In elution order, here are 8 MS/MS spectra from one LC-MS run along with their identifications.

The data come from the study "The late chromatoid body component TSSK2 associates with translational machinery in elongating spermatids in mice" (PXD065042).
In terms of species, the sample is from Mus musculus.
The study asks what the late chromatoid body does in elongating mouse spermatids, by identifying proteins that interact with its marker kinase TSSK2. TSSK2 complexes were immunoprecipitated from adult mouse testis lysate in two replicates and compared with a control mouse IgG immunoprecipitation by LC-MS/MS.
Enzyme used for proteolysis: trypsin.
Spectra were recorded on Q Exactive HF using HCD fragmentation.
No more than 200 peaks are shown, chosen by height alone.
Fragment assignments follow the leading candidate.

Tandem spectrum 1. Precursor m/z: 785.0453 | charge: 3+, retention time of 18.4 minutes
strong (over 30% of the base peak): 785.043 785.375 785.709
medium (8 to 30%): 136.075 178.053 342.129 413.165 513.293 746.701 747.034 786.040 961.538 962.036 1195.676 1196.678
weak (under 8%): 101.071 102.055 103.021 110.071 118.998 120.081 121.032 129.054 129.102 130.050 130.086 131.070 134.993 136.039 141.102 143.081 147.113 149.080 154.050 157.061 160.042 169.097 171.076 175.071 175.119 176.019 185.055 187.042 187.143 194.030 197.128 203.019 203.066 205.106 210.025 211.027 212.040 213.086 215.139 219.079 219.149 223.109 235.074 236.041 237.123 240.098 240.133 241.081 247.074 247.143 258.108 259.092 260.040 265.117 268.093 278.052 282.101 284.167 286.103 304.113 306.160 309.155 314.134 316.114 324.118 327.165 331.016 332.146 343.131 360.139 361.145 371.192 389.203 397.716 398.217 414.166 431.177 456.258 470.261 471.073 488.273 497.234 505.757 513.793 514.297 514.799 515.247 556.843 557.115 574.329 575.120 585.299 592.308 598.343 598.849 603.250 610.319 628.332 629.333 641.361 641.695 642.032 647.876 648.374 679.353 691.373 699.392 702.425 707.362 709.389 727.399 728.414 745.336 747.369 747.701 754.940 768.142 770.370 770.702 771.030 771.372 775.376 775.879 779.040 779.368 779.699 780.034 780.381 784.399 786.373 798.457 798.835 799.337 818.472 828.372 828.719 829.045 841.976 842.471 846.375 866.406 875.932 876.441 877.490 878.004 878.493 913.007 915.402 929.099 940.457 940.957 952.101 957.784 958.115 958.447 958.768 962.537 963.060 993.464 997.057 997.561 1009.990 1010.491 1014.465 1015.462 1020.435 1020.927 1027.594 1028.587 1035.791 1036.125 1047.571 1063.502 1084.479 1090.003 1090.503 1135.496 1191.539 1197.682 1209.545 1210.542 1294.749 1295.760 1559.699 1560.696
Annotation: 175.119 is y1 | 397.716 is y6++ | 505.757 is y8++ | 875.932 is y15++ | 940.457 is y16++ | 746.701 is y19+++ | 247.074 is b2 | 603.250 is b5 | 915.402 is b8 | 1014.465 is b9 | 1559.699 is b14 | 1090.003 is b19++ | 389.203 is y6-NH3++ | 993.464 is y8-NH3 | 497.234 is y8-NH3++ | 1209.545 is y10-NH3 | 775.376 is y13-NH3++ | 1009.990 is y17-NH3++ | 219.079 is a2 | 779.040 is precursor-H2O+++ | 779.368 is precursor-NH3+++ | 785.043 is precursor+++ | 101.071 is Q immonium | 102.055 is E immonium | 136.075 is Y immonium | 398.217 is y6++ iso1 | 747.034 is y19+++ iso1 | 747.369 is y19+++ iso2 | 747.701 is y19+++ iso3 | 775.879 is y13-NH3++ iso1 | 779.699 is precursor-NH3+++ iso1 | 780.034 is precursor-NH3+++ iso2 | 785.375 is precursor+++ iso1 | 785.709 is precursor+++ iso2 | 786.040 is precursor+++ iso3 | 876.441 is y15++ iso1 | 940.957 is y16++ iso1 | 1010.491 is y17-NH3++ iso1 | 1015.462 is b9 iso1 | 1090.503 is b19++ iso1 | 1210.542 is y10-NH3 iso1 | 1560.696 is b14 iso1
Rank 1: DMAREPSQVISETDRQTYAR - 90%
Neutral mass: 2352.114 Da

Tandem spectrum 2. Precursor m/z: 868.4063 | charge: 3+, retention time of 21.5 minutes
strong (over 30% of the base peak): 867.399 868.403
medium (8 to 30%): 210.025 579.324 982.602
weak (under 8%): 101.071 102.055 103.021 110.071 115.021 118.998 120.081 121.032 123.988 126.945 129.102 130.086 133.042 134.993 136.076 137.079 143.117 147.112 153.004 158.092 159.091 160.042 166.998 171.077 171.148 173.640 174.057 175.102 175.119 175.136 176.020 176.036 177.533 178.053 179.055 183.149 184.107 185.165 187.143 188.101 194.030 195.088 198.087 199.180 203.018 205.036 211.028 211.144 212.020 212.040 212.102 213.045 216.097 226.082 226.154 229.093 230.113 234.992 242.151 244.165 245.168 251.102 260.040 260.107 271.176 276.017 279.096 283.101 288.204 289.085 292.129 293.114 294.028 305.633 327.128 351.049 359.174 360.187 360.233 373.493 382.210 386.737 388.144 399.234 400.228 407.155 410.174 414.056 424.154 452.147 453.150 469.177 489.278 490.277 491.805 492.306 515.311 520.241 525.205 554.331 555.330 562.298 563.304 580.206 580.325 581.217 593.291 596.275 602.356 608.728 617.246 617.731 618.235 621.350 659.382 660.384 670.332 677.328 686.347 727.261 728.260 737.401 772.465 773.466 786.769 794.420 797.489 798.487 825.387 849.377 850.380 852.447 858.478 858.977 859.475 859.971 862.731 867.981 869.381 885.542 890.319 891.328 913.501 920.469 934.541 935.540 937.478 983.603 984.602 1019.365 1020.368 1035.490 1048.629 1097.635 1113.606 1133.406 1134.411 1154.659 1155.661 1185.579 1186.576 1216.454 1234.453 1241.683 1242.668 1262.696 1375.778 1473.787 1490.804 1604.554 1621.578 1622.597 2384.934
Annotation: 175.119 is y1 | 360.233 is y3 | 489.278 is y4 | 602.356 is y5 | 659.382 is y6 | 772.465 is y7 | 386.737 is y7++ | 885.542 is y8 | 982.602 is y9 | 491.805 is y9++ | 1097.635 is y10 | 1154.659 is y11 | 1241.683 is y12 | 621.350 is y12++ | 195.088 is b2 | 410.174 is b5 | 525.205 is b6 | 727.261 is b8 | 890.319 is b9 | 1019.365 is b10 | 1133.406 is b11 | 1234.453 is b12 | 617.731 is b12++ | 1621.578 is b16 | 158.092 is y1-NH3 | 1216.454 is b12-H2O | 608.728 is b12-H2O++ | 1604.554 is b16-NH3 | 862.731 is precursor-NH3+++ | 868.403 is precursor+++ | 198.087 is SGA-H2O internal | 216.097 is SGA internal | 388.144 is QSGD internal | 407.155 is YEN internal | 101.071 is Q immonium | 102.055 is E immonium | 110.071 is H immonium | 136.076 is Y immonium | 137.079 is Y immonium iso1 | 492.306 is y9++ iso1 | 618.235 is b12++ iso1 | 660.384 is y6 iso1 | 728.260 is b8 iso1 | 773.466 is y7 iso1 | 891.328 is b9 iso1 | 983.603 is y9 iso1 | 984.602 is y9 iso2 | 1020.368 is b10 iso1 | 1134.411 is b11 iso1 | 1155.661 is y11 iso1
Rank 1: HGSGADSDYENTQSGDPLLGLEGKR - 99%
Neutral mass: 2602.197 Da

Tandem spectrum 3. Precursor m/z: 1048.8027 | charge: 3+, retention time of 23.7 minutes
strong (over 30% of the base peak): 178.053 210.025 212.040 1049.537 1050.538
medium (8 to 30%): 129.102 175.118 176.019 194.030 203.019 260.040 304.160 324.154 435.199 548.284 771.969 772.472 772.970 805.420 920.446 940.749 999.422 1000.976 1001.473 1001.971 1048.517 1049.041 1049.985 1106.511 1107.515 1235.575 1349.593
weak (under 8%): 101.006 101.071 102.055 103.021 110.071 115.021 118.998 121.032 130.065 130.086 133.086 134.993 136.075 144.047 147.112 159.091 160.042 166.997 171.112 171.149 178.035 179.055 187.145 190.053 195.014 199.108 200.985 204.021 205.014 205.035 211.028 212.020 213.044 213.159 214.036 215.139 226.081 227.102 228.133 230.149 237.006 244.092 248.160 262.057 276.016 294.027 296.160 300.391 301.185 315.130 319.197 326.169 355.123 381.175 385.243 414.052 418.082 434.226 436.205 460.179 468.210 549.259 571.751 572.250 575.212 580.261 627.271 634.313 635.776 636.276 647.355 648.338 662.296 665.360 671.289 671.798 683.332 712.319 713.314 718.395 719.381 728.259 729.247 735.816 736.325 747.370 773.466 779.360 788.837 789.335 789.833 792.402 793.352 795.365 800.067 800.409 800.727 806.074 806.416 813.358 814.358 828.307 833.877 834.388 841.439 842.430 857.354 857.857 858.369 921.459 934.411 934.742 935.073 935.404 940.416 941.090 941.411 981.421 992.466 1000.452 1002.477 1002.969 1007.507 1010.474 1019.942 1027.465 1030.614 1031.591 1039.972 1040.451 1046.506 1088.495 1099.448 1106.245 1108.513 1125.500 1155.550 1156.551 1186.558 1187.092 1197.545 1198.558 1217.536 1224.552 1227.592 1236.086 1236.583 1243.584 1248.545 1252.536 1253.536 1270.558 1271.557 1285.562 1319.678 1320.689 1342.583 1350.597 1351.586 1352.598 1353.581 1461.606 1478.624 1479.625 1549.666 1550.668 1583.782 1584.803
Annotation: 175.118 is y1 | 304.160 is y2 | 435.199 is y3 | 548.284 is y4 | 647.355 is y5 | 718.395 is y6 | 805.420 is y7 | 920.446 is y8 | 1106.511 is y10 | 1349.593 is y12 | 1478.624 is y13 | 1549.666 is y14 | 1248.545 is y23++ | 940.416 is y26+++ | 326.169 is b3 | 833.877 is b16++ | 1019.942 is b19++ | 1088.495 is y10-H2O | 1217.536 is y11-H2O | 1461.606 is y13-NH3 | 296.160 is TPP internal | 315.130 is DQA internal | 324.154 is PPE internal | 381.175 is PPEG internal | 468.210 is PPEGS internal | 101.071 is Q immonium | 102.055 is E immonium | 436.205 is y3 iso1 | 806.416 is y7 iso1 | 940.749 is y26+++ iso1 | 941.090 is y26+++ iso2 | 1107.515 is y10 iso1 | 1108.513 is y10 iso2 | 1350.597 is y12 iso1 | 1479.625 is y13 iso1 | 1550.668 is y14 iso1
Rank 1: [-17.0265]-QLTPPEGSSKSEQDQAENEGEDSAVLMER - 90%
Neutral mass: 3143.386 Da

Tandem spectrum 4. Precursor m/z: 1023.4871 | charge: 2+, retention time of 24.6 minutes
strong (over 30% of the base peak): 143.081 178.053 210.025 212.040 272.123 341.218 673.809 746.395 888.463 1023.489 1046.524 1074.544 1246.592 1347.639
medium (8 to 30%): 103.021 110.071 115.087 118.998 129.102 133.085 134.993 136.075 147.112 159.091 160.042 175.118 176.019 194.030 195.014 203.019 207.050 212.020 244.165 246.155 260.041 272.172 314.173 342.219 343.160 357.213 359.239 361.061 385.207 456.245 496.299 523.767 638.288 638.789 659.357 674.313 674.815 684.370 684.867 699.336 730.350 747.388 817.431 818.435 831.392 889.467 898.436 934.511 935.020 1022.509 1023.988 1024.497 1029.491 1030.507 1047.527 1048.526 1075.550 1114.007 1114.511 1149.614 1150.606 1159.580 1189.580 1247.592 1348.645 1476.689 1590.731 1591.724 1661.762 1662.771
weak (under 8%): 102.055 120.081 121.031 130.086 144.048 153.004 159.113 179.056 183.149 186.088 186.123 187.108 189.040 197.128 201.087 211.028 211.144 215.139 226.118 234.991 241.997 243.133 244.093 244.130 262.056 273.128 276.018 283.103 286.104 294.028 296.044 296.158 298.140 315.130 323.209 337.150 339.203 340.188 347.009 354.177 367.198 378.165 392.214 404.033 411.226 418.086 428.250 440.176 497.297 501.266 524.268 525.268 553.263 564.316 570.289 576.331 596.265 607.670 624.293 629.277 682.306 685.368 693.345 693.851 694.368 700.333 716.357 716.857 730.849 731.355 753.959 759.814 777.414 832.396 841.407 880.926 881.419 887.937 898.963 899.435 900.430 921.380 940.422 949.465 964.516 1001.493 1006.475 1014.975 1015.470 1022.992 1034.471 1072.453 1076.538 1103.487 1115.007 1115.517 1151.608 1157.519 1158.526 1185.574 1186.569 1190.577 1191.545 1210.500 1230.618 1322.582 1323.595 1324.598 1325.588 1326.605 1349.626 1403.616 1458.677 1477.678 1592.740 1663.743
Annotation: 175.118 is y1 | 246.155 is y2 | 359.239 is y3 | 496.299 is y4 | 659.357 is y5 | 746.395 is y6 | 817.431 is y7 | 888.463 is y8 | 1074.544 is y9 | 1189.580 is y10 | 1246.592 is y11 | 1347.639 is y12 | 1476.689 is y13 | 1590.731 is y14 | 1661.762 is y15 | 831.392 is y15++ | 887.937 is y16++ | 143.081 is b2 | 272.123 is b3 | 385.207 is b4 | 456.245 is b5 | 570.289 is b6 | 699.336 is b7 | 1458.677 is y13-H2O | 367.198 is b4-H2O | 553.263 is b6-NH3 | 682.306 is b7-NH3 | 115.087 is a2 | 244.130 is a3 | 357.213 is a4 | 428.250 is a5 | 1014.975 is precursor-NH3++ | 1023.489 is precursor++ | 296.158 is AEI-H2O internal | 314.173 is AEI internal | 315.130 is ANE internal | 102.055 is E immonium | 110.071 is H immonium | 136.075 is Y immonium | 159.091 is W immonium | 273.128 is b3 iso1 | 700.333 is b7 iso1 | 818.435 is y7 iso1 | 889.467 is y8 iso1 | 1015.470 is precursor-NH3++ iso1 | 1023.988 is precursor++ iso1 | 1024.497 is precursor++ iso2 | 1075.550 is y9 iso1 | 1190.577 is y10 iso1 | 1247.592 is y11 iso1 | 1348.645 is y12 iso1 | 1591.724 is y14 iso1 | 1592.740 is y14 iso2 | 1662.771 is y15 iso1
Rank 1: AAEIANETGDWAASYHLAR - 99%
Neutral mass: 2044.960 Da

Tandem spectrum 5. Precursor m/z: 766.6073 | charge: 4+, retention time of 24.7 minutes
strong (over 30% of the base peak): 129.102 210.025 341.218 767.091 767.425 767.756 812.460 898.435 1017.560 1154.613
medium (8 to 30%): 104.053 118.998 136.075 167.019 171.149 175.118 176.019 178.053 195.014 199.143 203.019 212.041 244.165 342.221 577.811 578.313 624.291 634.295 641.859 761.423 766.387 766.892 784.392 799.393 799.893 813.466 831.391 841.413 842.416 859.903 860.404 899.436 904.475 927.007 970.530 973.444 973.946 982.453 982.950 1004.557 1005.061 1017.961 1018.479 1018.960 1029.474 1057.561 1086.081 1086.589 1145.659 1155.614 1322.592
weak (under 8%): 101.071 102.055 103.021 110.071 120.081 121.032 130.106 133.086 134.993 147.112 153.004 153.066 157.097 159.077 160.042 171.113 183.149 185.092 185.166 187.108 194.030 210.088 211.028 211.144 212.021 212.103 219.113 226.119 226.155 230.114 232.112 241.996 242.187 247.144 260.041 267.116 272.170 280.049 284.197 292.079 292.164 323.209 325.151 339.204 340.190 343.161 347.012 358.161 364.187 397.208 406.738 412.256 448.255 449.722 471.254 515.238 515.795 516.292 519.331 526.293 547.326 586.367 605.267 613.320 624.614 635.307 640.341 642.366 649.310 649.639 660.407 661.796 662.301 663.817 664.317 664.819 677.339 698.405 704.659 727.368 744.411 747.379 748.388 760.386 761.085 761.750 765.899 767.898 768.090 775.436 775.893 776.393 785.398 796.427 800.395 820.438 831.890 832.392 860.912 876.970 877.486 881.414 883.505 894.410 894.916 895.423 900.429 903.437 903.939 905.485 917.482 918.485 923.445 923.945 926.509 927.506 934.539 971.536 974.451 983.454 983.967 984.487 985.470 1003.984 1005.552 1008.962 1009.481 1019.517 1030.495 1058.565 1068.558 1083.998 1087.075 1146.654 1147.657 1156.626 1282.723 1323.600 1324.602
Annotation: 147.112 is y1 | 244.165 is y2 | 341.218 is y3 | 171.113 is y3++ | 412.256 is y4 | 526.293 is y6 | 640.341 is y7 | 727.368 is y8 | 364.187 is y8++ | 784.392 is y9 | 841.413 is y10 | 898.435 is y11 | 449.722 is y11++ | 1029.474 is y12 | 515.238 is y12++ | 292.079 is b2 | 605.267 is b10++ | 1322.592 is b11 | 661.796 is b11++ | 831.391 is b14++ | 859.903 is b15++ | 982.453 is b18++ | 1017.961 is b19++ | 129.102 is y1-H2O | 226.155 is y2-H2O | 323.209 is y3-H2O | 881.414 is y11-NH3 | 894.410 is b16-H2O++ | 973.444 is b18-H2O++ | 1008.962 is b19-H2O++ | 212.103 is TGA-H2O internal | 226.119 is GAP internal | 230.114 is TGA internal | 397.208 is PLEG internal | 101.071 is Q immonium | 102.055 is E immonium | 104.053 is M immonium | 110.071 is H immonium | 130.106 is y1-H2O iso1 | 342.221 is y3 iso1 | 662.301 is b11++ iso1 | 785.398 is y9 iso1 | 831.890 is b14++ iso1 | 832.392 is b14++ iso2 | 842.416 is y10 iso1 | 860.404 is b15++ iso1 | 860.912 is b15++ iso2 | 894.916 is b16-H2O++ iso1 | 895.423 is b16-H2O++ iso2 | 899.436 is y11 iso1 | 973.946 is b18-H2O++ iso1 | 974.451 is b18-H2O++ iso2 | 982.950 is b18++ iso1 | 983.454 is b18++ iso2 | 1323.600 is b11 iso1 | 1324.602 is b11 iso2
Rank 1: MC[+57.0215]SLHDQLSHLPLEGSTGAMGGGSNGGAPPK - 90%
Neutral mass: 3062.400 Da

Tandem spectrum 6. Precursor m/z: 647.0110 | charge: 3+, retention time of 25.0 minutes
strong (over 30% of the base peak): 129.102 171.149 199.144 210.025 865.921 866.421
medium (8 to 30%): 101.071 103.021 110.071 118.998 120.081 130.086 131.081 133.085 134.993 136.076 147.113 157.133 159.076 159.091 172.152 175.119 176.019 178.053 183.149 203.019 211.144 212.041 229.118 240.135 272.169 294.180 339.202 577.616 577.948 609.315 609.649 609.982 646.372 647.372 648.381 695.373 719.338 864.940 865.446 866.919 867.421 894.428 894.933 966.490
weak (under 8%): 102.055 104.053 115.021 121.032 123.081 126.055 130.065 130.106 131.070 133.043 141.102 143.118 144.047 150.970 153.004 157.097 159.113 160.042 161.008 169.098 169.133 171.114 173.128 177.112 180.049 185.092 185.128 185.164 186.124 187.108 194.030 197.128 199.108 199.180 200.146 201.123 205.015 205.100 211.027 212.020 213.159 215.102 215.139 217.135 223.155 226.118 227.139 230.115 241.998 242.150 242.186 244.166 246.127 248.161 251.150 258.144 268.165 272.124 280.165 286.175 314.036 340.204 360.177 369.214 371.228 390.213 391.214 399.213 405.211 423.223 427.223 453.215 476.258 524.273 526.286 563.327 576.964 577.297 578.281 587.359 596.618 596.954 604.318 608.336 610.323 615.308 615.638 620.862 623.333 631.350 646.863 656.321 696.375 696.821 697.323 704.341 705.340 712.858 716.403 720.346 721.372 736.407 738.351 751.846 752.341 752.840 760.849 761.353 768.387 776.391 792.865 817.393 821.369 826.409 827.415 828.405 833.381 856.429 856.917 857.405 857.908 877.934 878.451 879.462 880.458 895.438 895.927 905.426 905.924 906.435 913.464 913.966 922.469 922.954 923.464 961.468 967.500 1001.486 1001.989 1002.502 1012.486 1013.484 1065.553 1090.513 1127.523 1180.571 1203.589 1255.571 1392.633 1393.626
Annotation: 147.113 is y1 | 704.341 is y5 | 833.381 is y6 | 961.468 is y7 | 1090.513 is y8 | 1203.589 is y9 | 864.940 is y14++ | 576.964 is y14+++ | 913.464 is y15++ | 609.315 is y15+++ | 211.144 is b2 | 129.102 is y1-H2O | 130.086 is y1-NH3 | 258.144 is y2-H2O | 856.429 is y14-NH3++ | 183.149 is a2 | 101.071 is Q immonium | 102.055 is E immonium | 159.091 is W immonium | 130.106 is y1-H2O iso1 | 577.297 is y14+++ iso1 | 609.649 is y15+++ iso1 | 609.982 is y15+++ iso2 | 865.446 is y14++ iso1 | 913.966 is y15++ iso1
Rank 1: IPPTVEVIEKEQNWEK - 90%
Neutral mass: 1938.011 Da

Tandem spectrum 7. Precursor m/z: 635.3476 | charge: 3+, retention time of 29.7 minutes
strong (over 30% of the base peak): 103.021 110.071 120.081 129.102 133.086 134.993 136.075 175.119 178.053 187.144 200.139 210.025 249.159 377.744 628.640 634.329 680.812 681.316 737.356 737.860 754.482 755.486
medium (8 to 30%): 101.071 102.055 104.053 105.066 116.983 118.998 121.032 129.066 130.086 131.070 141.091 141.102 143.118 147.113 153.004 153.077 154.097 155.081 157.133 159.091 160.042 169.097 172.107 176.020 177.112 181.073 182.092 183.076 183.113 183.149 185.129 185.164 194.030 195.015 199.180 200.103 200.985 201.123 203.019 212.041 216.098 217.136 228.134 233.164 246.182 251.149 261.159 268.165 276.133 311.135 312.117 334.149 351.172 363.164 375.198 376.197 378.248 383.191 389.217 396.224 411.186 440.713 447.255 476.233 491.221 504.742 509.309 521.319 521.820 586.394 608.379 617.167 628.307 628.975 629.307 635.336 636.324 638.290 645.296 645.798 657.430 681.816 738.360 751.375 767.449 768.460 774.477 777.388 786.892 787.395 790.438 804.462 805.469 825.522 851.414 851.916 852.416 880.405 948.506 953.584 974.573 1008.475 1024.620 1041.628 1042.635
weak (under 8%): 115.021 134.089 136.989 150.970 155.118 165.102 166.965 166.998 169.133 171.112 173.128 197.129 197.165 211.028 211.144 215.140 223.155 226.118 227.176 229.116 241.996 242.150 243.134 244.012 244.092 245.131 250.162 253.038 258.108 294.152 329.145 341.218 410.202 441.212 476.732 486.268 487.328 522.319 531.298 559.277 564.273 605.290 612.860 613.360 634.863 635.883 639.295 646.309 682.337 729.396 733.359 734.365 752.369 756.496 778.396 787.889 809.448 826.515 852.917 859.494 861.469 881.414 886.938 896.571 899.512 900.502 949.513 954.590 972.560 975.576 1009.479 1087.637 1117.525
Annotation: 147.113 is y1 | 246.182 is y2 | 487.328 is y4 | 586.394 is y5 | 657.430 is y6 | 754.482 is y7 | 377.744 is y7++ | 825.522 is y8 | 953.584 is y10 | 1024.620 is y11 | 276.133 is b2 | 363.164 is b3 | 491.221 is b4 | 638.290 is b5 | 751.375 is b6 | 880.405 is b7 | 1008.475 is b9 | 129.102 is y1-H2O | 130.086 is y1-NH3 | 733.359 is b6-H2O | 101.071 is Q immonium | 102.055 is E immonium | 120.081 is F immonium | 378.248 is y7++ iso1 | 639.295 is b5 iso1 | 755.486 is y7 iso1 | 756.496 is y7 iso2 | 881.414 is b7 iso1 | 954.590 is y10 iso1 | 1009.479 is b9 iso1
Rank 1: FQSQFLEAGAAPAVQLVK - 99%
Neutral mass: 1903.021 Da

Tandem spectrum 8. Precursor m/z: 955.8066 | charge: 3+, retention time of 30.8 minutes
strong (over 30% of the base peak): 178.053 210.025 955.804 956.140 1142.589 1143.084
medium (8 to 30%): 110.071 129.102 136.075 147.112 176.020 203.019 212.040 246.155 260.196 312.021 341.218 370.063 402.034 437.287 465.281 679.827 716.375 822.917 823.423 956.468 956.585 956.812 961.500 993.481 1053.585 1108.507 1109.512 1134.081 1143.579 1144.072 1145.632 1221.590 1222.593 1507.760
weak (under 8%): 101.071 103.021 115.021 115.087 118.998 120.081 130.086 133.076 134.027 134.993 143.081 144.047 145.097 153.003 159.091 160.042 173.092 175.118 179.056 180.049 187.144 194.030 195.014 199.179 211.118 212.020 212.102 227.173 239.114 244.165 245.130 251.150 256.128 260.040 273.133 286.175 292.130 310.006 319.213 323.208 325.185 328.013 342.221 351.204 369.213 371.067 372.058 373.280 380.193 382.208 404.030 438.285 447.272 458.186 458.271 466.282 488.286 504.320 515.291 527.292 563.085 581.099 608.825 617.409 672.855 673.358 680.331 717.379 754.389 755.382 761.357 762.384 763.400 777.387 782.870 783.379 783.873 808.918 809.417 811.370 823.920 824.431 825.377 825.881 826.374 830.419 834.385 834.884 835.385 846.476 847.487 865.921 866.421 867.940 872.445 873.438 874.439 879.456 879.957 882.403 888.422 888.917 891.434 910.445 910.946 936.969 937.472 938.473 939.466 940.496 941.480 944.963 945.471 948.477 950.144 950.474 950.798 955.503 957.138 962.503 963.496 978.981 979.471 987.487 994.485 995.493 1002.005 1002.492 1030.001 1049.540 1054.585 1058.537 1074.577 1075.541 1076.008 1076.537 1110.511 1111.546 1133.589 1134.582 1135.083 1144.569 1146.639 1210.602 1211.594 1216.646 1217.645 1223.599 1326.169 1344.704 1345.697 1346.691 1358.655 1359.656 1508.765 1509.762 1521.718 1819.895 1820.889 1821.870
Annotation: 175.118 is y1 | 246.155 is y2 | 716.375 is y6 | 830.419 is y7 | 993.481 is y8 | 1108.507 is y9 | 1221.590 is y10 | 1358.655 is y11 | 679.827 is y11++ | 1521.718 is y12 | 761.357 is y12++ | 458.271 is b4 | 940.496 is b8 | 1053.585 is b9 | 527.292 is b9++ | 1216.646 is b10 | 608.825 is b10++ | 1344.704 is b11 | 672.855 is b11++ | 1507.760 is b12 | 754.389 is b12++ | 822.917 is b13++ | 879.456 is b14++ | 936.969 is b15++ | 187.144 is a2 | 950.144 is precursor-NH3+++ | 955.804 is precursor+++ | 325.185 is NPL internal | 101.071 is Q immonium | 110.071 is H immonium | 136.075 is Y immonium | 159.091 is W immonium | 673.358 is b11++ iso1 | 680.331 is y11++ iso1 | 717.379 is y6 iso1 | 823.423 is b13++ iso1 | 823.920 is b13++ iso2 | 879.957 is b14++ iso1 | 937.472 is b15++ iso1 | 950.474 is precursor-NH3+++ iso1 | 956.140 is precursor+++ iso1 | 956.468 is precursor+++ iso2 | 994.485 is y8 iso1 | 995.493 is y8 iso2 | 1054.585 is b9 iso1 | 1109.512 is y9 iso1 | 1110.511 is y9 iso2 | 1217.645 is b10 iso1 | 1222.593 is y10 iso1 | 1223.599 is y10 iso2 | 1345.697 is b11 iso1 | 1346.691 is b11 iso2 | 1359.656 is y11 iso1 | 1508.765 is b12 iso1 | 1509.762 is b12 iso2
Rank 1: LTSRPQWALYQYHIDYNPLMEAR - 99%
Neutral mass: 2864.398 Da